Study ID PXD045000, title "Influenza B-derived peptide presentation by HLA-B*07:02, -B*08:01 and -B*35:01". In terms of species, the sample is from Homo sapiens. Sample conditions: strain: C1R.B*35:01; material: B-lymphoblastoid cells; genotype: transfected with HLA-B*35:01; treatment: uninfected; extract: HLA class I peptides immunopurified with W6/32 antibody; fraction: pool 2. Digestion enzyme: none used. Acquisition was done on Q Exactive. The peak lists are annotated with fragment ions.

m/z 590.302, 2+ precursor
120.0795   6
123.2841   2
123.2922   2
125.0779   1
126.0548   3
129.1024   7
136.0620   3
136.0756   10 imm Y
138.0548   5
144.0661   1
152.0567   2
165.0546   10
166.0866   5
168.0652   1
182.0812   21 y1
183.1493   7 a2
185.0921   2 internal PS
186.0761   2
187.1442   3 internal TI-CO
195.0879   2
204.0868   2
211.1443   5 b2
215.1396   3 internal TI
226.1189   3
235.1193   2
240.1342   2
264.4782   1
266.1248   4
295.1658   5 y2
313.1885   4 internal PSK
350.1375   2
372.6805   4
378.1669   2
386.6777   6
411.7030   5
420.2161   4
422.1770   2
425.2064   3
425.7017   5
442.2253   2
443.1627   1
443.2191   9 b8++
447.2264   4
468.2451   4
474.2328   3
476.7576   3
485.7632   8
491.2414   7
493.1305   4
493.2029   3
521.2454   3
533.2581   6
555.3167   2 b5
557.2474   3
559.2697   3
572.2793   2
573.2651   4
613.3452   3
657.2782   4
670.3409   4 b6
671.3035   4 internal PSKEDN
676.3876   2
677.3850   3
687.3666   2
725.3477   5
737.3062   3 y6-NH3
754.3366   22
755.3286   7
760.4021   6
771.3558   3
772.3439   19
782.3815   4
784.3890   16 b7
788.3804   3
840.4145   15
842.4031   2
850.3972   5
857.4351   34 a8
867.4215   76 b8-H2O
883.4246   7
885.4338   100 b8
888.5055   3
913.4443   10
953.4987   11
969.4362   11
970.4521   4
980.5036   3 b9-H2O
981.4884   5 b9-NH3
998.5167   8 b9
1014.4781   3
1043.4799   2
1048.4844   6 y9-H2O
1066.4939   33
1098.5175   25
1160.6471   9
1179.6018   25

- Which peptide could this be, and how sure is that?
  IPSKEDNTIY, confident

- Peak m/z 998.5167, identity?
  m/z 998.5167 is due to b9, that is, the first 9 residues (IPSKEDNTI), charge 1+.

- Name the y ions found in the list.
  y1 and y2.

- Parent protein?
  Piezo-type mechanosensitive ion channel component 2 (PIEZO2, Q9H5I5), residues 821 to 830.

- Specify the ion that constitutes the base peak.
  Ion: b8. m/z: 885.4338. Corresponds to the first 8 residues (IPSKEDNT), charge 1+.